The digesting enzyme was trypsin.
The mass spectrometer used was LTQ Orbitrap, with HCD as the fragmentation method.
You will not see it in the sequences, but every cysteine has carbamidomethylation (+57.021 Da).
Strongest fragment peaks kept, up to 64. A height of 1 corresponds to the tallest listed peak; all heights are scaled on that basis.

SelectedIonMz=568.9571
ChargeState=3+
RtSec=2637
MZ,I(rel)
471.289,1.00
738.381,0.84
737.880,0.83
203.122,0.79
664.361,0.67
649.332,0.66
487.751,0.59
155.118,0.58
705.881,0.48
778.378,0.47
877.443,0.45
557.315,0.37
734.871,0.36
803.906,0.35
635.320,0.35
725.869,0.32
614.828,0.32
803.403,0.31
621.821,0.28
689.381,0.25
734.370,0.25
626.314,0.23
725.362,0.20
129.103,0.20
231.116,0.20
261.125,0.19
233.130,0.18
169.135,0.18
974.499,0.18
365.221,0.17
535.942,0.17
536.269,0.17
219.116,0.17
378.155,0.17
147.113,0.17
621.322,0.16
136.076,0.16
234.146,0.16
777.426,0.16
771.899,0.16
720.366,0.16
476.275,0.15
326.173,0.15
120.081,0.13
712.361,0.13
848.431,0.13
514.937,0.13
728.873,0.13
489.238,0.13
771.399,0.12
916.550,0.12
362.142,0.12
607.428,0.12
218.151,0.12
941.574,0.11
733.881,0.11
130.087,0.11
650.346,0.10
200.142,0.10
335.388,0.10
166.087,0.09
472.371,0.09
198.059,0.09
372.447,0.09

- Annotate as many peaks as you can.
  immonium F 120.081, y1-H2O 129.103, y1-NH3 130.087, y1 147.113, y2-H2O 200.142, a2 203.122, y2 218.151, b2 231.116, int M[Oxidation]VN[Deamidated] 362.142, y3 365.221, b3 378.155, y8++ 471.289, y10++ 557.315, y11++ 614.828, y12++ 664.361, y13-CH4SO++ 705.881, y13-H2O++ 728.873, y13++ 737.880, y13++ isotope 738.381, y14-CH4SO++ 771.399, y14-CH4SO++ isotope 771.899, y14++ 803.403, y14++ isotope 803.906, y8 941.574

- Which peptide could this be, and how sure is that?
  #1 VMM[Oxidation]VN[Deamidated]GDHRIGIFAK | 0.99

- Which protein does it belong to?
  Histone-lysine N-methyltransferase EZH2 (EZH2, Q15910), residues 699 to 713.

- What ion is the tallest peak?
  m/z 471.289 = y8++; the last 8 residues (HRIGIFAK), charge 2+.